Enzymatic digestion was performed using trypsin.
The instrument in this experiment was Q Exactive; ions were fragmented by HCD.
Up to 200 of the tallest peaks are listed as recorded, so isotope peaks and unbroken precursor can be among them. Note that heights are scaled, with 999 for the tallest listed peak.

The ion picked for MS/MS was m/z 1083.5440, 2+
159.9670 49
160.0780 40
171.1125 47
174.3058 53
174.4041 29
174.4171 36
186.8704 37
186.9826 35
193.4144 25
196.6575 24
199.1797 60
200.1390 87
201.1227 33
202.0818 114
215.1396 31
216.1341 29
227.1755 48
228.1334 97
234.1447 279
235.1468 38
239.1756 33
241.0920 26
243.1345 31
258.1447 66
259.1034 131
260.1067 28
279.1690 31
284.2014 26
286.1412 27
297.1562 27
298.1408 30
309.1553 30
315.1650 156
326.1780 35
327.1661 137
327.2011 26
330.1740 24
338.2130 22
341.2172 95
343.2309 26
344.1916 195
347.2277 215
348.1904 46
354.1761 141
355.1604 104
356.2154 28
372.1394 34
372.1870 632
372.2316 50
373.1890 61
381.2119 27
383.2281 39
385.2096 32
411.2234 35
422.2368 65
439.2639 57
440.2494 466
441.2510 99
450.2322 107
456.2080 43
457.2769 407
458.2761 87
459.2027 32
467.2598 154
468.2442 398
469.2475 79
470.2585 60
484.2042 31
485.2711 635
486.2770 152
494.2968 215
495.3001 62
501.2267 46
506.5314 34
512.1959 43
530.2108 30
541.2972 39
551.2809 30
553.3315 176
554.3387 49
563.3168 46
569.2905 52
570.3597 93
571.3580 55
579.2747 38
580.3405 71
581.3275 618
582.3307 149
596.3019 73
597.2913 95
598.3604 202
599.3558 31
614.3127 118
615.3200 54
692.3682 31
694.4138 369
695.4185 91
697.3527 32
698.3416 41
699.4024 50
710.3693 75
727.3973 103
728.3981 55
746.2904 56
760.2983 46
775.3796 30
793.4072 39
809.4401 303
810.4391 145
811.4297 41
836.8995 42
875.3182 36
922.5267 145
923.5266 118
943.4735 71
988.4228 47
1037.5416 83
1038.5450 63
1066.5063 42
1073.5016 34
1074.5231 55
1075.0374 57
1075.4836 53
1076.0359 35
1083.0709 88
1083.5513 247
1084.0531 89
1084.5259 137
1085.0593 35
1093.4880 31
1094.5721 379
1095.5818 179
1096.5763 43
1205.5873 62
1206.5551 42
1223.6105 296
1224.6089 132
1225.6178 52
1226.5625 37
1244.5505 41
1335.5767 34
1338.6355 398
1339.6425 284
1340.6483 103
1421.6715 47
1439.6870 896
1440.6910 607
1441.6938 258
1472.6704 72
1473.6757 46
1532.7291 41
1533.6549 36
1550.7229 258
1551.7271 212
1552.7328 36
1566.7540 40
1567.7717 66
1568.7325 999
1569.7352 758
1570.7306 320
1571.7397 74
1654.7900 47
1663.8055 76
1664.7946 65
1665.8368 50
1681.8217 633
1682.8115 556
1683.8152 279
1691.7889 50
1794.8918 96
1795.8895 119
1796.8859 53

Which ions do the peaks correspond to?
234.1447,y2 +SK
347.2277,y3 +L
494.2968,y4 +F
581.3275,y5 +S
694.4138,y6 +L
809.4401,y7 +D
922.5267,y8 +I
1037.5416,y9 +D
1094.5721,y10 +G
1223.6105,y11 +E
1338.6355,y12 +D
1439.6870,y13 +T
1568.7325,y14 +E
1681.8217,y15 +L
1794.8918,y16 +L
171.1125,b2 +IG
258.1447,b3 +S
372.1870,b4 +N
485.2711,b5 +L
598.3604,b6 +L
727.3973,b7 +E
943.4735,b9 +TD
1244.5505,b12 +EGD
1472.6704,b14 +ID
216.1341,y2-H2O
563.3168,y5-H2O
1421.6715,y13-H2O
1550.7229,y14-H2O
1663.8055,y15-H2O
354.1761,b4-H2O
355.1604,b4-NH3
467.2598,b5-H2O
468.2442,b5-NH3
580.3405,b6-H2O
710.3693,b7-NH3
1226.5625,b12-H2O
1654.7900,b16-H2O
344.1916,a4
457.2769,a5
570.3597,a6
699.4024,a7
199.1797,internal-LL-CO
200.1390,internal-NL-CO
201.1227,internal-LS
202.0818,internal-SN
215.1396,internal-LE-CO
227.1755,internal-LL
228.1334,internal-NL
241.0920,internal-GSN-H2O
243.1345,internal-LE
259.1034,internal-GSN
286.1412,internal-GDI
297.1562,internal-SNL-H2O
315.1650,internal-SNL
341.2172,internal-NLL
348.1904,internal-LSF
356.2154,internal-LLE
470.2585,internal-NLLE
235.1468,y2 isotope
260.1067,internal-GSN isotope
373.1890,b4 isotope
458.2761,a5 isotope
469.2475,b5-NH3 isotope
486.2770,b5 isotope
495.3001,y4 isotope
571.3580,a6 isotope
582.3307,y5 isotope
695.4185,y6 isotope
728.3981,b7 isotope
810.4391,y7 isotope
923.5266,y8 isotope
1038.5450,y9 isotope
1095.5818,y10 isotope
1096.5763,y10 2nd isotope
1224.6089,y11 isotope
1225.6178,y11 2nd isotope
1339.6425,y12 isotope
1340.6483,y12 2nd isotope
1440.6910,y13 isotope
1441.6938,y13 2nd isotope
1473.6757,b14 isotope
1551.7271,y14-H2O isotope
1552.7328,y14-H2O 2nd isotope
1569.7352,y14 isotope
1570.7306,y14 2nd isotope
1571.7397,y14 3rd isotope
1682.8115,y15 isotope
1683.8152,y15 2nd isotope
1795.8895,y16 isotope
1796.8859,y16 2nd isotope

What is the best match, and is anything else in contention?
IGSNLLETDEGDIDLSFLSK 99%

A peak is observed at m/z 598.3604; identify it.
m/z 598.3604 is assigned as b6, that is, the first 6 residues (IGSNLL), charge 1+.

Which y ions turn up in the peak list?
y2, y3, y4, y5, y6, y7, y8, y9, y10, y11, y12, y13, y14, y15 and y16.